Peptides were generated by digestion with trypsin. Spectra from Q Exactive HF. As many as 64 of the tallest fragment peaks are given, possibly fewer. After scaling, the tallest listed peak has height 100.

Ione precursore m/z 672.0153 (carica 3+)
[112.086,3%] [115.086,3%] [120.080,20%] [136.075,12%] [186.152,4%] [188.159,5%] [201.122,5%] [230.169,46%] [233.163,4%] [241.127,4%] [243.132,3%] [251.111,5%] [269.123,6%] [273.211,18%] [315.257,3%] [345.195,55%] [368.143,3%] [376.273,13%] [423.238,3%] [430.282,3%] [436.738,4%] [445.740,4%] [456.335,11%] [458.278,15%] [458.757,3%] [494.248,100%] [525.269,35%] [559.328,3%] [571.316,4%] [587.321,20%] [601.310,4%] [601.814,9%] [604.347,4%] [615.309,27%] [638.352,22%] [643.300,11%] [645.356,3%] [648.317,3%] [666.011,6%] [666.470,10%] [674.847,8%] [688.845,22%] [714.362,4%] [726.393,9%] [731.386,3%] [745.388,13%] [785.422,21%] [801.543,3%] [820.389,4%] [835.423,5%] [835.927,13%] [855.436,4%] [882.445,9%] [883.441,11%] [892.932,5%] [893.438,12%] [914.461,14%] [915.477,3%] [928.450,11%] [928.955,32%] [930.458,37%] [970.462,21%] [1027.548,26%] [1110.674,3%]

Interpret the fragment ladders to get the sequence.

The precursor sits at m/z 672.0153 with charge 3+, so the neutral mass is 2013.024 Da.

Start at 19.018 (water plus a proton) and follow the y series from the C-terminus:
y1 376.273: +357.255 = K(+229.16)
y2 525.269: +148.996 = C(+45.99)
y3 638.352: +113.083 = L/I
y4 785.422: +147.070 = F
y5 914.461: +129.039 = E
y6 1027.548: +113.087 = L/I
End of the y ladder to MH+: 986.48 = residues left unassigned

From the N-terminus, the b series, with one proton (1.007) as its origin:
b1 345.195: +344.188 = D with the terminal +229.16
b2 458.278: +113.083 = L/I
b3 587.321: +129.043 = E

b 587.321 plus y 1027.548 differs from the neutral mass plus two protons by 400.17 = residues left unassigned

Partial sequence: [+229.1629]-DLE<gap 400.17>LEFLC[+45.9877]K[+229.1629]. Each L may be isoleucine.

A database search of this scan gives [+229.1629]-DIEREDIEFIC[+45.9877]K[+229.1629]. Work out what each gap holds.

RED accounts for the 400.17 gap (calc. 400.171).
Calculated mass 2013.032 Da; observed 2013.024 Da.

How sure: 0.99
Interpreted peaks: y1 +K[+229.1629] (376.273), y2 +C[+45.9877] (525.269), y3 +I (638.352), y4 +F (785.422), y5 +E (914.461), y6 +I (1027.548), y9 2+ +RED (714.362), y11 2+ +IE (835.423), b1 +[+229.1629]-D (345.195), b2 +I (458.278), b3 +E (587.321), b5 2+ +RE (436.738), b6 2+ +D (494.248), b8 2+ +IE (615.309), b9 2+ +F (688.845), b10 2+ +I (745.388), b4-NH3 (726.393), b5-NH3 (855.436), b6-NH3 (970.462), a2 (430.282), a3 (559.328), parent-H2O 3+ (666.011), internal-IE (243.132), imm R-NH3 (112.086), imm F (120.080), intact tag (230.169)